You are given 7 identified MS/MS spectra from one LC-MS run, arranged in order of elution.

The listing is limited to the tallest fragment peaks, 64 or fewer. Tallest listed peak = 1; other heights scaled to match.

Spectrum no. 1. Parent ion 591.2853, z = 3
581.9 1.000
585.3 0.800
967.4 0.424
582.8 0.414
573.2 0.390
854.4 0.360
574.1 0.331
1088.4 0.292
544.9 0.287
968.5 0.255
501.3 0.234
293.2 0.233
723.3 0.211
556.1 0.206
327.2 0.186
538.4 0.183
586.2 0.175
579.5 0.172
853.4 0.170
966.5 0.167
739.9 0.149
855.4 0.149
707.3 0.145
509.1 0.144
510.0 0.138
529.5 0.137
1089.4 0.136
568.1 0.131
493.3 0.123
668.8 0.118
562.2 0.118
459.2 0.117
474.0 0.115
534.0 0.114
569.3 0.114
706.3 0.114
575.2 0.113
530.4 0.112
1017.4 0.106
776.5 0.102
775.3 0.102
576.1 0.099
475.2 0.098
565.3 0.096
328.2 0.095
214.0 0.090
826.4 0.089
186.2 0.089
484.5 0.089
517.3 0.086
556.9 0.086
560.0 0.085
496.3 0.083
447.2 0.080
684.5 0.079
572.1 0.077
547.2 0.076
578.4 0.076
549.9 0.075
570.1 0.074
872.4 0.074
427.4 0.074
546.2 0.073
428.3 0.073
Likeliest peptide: VMGAAADASDGAAVPANAGR
Reliability: probable, 90%
Fragment ions:
- y6, 585.3
- y6^2+, 293.2
- y7, 684.5
- y9, 826.4
- y16^2+, 707.3
- b6, 501.3
- b11^2+, 474.0
- b12, 1017.4
- b12^2+, 509.1
- b13, 1088.4
- b13^2+, 544.9
- y2-H2O or b2-NH3, 214.0
- y6 iso1, 586.2
- b13 iso1, 1089.4

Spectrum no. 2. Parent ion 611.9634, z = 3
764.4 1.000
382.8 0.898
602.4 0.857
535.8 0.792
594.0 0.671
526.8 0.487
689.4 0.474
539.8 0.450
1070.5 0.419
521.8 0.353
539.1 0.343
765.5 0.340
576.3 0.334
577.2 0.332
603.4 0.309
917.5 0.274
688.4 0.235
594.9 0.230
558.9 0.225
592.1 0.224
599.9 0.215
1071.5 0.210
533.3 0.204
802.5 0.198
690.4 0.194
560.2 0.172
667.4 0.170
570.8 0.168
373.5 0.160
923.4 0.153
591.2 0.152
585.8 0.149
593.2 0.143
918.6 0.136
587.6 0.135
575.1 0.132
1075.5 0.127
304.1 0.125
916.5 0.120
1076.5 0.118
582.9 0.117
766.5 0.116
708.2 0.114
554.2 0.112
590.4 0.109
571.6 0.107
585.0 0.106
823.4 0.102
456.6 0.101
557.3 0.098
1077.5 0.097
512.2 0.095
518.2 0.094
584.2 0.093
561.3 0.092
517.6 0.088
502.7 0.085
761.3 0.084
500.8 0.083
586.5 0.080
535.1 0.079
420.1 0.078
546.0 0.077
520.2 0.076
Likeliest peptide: TSLAVHGADAFPFTDER
Reliability: confident, 99%
Fragment ions:
- y2, 304.1
- y4, 520.2
- y5, 667.4
- y6, 764.4
- y6^2+, 382.8
- y10^2+, 585.0
- y15^2+, 823.4
- b10, 923.4
- b11, 1070.5
- b11^2+, 535.8
- b14^2+, 708.2
- b11-H2O^2+, 526.8
- y6 iso1, 765.5
- b11 iso1, 1071.5

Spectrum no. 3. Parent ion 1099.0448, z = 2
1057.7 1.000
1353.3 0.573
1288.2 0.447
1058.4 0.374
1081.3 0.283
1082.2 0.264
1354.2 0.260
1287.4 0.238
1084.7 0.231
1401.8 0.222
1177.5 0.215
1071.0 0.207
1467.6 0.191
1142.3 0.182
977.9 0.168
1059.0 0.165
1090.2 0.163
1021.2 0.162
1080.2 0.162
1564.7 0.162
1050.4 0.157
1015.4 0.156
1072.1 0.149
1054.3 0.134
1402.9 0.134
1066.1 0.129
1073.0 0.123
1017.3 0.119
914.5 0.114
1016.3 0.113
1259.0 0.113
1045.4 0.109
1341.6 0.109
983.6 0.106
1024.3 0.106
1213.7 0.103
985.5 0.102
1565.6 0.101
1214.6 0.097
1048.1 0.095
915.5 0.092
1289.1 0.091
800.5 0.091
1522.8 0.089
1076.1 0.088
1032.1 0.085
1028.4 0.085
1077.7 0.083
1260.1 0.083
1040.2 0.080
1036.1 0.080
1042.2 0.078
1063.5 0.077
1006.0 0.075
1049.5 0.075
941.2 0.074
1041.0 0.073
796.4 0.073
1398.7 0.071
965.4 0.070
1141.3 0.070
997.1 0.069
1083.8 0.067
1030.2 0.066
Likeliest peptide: QIYDIYGMEGLNSGLELGPK
Reliability: probable, 90%
Fragment ions:
- y8, 800.5
- y9, 914.5
- y11, 1084.7
- y12, 1213.7
- y14, 1401.8
- y15, 1564.7
- b6, 796.4
- b13-NH3, 1467.6
- p-H2O^2+, 1090.2
- y12 iso1, 1214.6
- y14 iso1, 1402.9
- y15 iso1, 1565.6

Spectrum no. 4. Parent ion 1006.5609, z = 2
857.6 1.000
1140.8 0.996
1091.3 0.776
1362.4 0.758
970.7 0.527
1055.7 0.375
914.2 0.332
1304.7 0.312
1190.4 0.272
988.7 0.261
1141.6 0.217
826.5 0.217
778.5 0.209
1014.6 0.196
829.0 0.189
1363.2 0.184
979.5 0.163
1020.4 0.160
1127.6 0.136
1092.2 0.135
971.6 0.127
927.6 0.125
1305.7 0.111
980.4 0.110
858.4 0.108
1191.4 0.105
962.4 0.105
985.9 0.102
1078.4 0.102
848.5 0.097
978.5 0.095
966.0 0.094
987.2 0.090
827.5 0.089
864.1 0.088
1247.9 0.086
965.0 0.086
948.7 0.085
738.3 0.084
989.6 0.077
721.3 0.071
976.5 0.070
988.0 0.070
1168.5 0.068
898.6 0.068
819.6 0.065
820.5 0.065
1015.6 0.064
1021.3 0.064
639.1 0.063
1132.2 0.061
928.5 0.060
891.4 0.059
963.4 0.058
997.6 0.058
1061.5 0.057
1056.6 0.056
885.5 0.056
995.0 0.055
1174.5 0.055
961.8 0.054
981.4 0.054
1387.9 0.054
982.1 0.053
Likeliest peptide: VWVGQDSLLSTPAVSAIIR
Reliability: probable, 90%
Fragment ions:
- y8, 826.5
- y9, 927.6
- y10, 1014.6
- y11, 1127.6
- y17^2+, 864.1
- b8, 885.5
- b11-H2O, 1168.5
- y8 iso1, 827.5
- y9 iso1, 928.5
- y10 iso1, 1015.6

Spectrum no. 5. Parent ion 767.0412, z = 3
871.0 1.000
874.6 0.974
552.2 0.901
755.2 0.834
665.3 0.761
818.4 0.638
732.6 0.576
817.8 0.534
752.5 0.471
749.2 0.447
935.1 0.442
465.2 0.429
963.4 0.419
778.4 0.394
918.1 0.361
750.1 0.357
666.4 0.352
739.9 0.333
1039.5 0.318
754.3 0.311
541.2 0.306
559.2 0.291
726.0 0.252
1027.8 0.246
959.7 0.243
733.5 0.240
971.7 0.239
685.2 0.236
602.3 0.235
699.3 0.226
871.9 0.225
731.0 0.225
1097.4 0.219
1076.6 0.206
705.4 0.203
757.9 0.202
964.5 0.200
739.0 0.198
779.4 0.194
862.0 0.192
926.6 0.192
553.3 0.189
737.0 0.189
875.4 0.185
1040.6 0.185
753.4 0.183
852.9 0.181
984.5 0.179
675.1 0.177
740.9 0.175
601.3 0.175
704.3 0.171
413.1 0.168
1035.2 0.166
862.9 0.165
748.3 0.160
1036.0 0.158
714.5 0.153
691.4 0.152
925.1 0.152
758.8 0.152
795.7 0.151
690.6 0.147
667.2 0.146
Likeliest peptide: EMGLQPDVNLYNFLISTC[Carbamidomethyl]GK
Reliability: confident, 99%
Fragment ions:
- y4, 465.2
- y5, 552.2
- y6, 665.3
- y7, 778.4
- y9, 1039.5
- y15^2+, 871.0
- y16^2+, 935.1
- b5, 559.2
- b9, 984.5
- b14^2+, 818.4
- b15^2+, 874.6
- b16^2+, 918.1
- b4-H2O, 413.1
- b5-H2O, 541.2
- b7-NH3, 754.3
- b13-H2O^2+, 752.5
- y5 iso1, 553.3
- y6 iso1, 666.4
- y7 iso1, 779.4
- y9 iso1, 1040.6

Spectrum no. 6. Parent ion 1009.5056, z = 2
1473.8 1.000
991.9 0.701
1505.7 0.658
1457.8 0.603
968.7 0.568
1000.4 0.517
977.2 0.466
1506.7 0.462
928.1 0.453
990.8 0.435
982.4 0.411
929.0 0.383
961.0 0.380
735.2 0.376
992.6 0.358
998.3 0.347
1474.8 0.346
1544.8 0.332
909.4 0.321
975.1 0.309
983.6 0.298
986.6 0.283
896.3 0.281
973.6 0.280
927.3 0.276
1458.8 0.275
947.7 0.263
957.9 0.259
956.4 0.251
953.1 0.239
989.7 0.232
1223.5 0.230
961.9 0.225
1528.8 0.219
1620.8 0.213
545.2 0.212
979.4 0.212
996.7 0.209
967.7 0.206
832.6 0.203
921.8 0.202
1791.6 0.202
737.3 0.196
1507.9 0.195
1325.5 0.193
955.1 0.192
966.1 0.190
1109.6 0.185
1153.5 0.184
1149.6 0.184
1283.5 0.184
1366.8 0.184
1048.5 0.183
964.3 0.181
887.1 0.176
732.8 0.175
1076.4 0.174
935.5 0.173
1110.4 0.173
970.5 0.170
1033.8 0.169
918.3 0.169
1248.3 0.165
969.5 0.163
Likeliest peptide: MNDIAPNLTSLIGEM[Oxidation]VGAR
Reliability: probable, 90%
Fragment ions:
- y7, 735.2
- y10, 1048.5
- y11, 1149.6
- y14, 1473.8
- y14^2+, 737.3
- y15, 1544.8
- y17^2+, 887.1
- b5, 545.2
- b9, 970.5
- b12, 1283.5
- b11-NH3, 1153.5
- p-H2O^2+, 1000.4
- y14 iso1, 1474.8

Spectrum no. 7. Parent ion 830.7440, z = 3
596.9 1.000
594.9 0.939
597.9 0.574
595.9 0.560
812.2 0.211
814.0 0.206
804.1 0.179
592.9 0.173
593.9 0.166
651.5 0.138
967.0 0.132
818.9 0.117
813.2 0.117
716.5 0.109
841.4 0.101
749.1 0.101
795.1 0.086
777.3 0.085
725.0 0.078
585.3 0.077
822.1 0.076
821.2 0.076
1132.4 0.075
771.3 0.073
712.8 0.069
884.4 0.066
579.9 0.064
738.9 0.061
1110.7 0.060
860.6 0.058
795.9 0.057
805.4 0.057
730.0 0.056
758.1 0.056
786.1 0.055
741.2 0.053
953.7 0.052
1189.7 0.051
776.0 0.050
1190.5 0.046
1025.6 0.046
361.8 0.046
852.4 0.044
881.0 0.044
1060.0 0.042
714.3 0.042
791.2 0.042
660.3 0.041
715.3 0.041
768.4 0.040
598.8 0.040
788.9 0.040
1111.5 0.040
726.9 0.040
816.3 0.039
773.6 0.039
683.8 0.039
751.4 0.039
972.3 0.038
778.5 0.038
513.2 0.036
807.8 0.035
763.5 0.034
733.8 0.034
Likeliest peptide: NLEDLWLSAFPIGTEWENIDK
Reliability: probable, 90%
Fragment ions:
- y11^2+, 651.5
- y12^2+, 725.0
- y14^2+, 804.1
- y15^2+, 860.6
- b5, 585.3
- b6, 771.3
- b7, 884.4
- b10, 1189.7
- y14-H2O^2+, 795.1
- b10 iso1, 1190.5

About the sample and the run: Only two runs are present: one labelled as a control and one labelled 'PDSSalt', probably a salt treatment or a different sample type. Peptides were generated by digestion with trypsin. Fragmentation: CID. MS2 resolution: low (0.5 m/z tolerance).